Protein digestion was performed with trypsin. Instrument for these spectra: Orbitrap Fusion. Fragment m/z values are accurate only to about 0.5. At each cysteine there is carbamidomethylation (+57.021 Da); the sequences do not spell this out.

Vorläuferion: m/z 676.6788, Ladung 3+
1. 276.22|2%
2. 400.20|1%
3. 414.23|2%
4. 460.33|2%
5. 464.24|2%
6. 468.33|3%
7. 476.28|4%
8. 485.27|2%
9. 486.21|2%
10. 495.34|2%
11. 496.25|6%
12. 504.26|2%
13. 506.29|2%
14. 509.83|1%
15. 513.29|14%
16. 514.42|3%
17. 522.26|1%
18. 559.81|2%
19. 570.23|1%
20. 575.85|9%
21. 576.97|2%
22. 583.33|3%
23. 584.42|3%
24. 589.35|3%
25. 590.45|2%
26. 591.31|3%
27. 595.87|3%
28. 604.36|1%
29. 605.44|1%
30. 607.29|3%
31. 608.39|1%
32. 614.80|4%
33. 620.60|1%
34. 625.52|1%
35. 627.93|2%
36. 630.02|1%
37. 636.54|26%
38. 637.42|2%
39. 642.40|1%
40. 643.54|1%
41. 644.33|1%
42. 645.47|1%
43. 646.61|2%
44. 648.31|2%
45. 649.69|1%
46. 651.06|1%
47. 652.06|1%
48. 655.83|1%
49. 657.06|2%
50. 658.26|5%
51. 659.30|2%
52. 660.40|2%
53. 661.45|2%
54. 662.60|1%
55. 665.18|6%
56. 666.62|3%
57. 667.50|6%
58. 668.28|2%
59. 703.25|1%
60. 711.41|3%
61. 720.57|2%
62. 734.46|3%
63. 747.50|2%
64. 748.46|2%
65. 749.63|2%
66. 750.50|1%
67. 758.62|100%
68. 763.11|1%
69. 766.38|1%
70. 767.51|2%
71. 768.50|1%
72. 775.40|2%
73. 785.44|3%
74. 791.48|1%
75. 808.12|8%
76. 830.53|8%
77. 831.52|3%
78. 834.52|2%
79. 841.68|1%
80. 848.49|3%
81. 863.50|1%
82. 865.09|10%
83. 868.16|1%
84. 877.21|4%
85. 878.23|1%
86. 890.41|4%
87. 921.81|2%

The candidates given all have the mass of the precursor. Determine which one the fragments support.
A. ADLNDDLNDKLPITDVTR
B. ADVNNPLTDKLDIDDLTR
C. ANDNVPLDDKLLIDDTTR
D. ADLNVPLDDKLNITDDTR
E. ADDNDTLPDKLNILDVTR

D, peptide ADLNVPLDDKLNITDDTR.

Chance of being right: 0.99
Ion assignments:
mz,ion
276.22,y2
496.25,b5-NH3
506.29,y4
513.29,b5
514.42,b5 isotope
595.87,y10++
607.29,y5
608.39,y5 isotope
711.41,b13++
758.62,y13++
808.12,y14++
865.09,y15++